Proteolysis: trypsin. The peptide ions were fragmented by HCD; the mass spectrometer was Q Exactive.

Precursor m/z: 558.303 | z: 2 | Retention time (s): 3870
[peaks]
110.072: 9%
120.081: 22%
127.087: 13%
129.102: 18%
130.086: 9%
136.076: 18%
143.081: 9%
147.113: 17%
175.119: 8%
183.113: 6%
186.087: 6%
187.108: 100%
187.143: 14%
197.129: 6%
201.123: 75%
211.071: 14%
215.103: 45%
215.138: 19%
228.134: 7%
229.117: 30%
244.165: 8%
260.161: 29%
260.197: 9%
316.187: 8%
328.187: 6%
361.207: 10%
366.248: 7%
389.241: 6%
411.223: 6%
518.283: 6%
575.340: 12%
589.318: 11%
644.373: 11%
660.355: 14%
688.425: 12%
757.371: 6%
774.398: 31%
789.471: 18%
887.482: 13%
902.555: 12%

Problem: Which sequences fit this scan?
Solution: DLINAAEELK
Confidence: 99%

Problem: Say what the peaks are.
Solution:
147.11 → y1
260.20 → y2
389.24 → y3
518.28 → y4
589.32 → y5
660.36 → y6
774.40 → y7
887.48 → y8
229.12 → b2
129.10 → y1-H2O
130.09 → y1-NH3
757.37 → y7-NH3
201.12 → a2

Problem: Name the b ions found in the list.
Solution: b2.

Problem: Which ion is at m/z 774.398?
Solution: It is y7 at m/z 774.398: the last 7 residues (NAAEELK), charge 1+.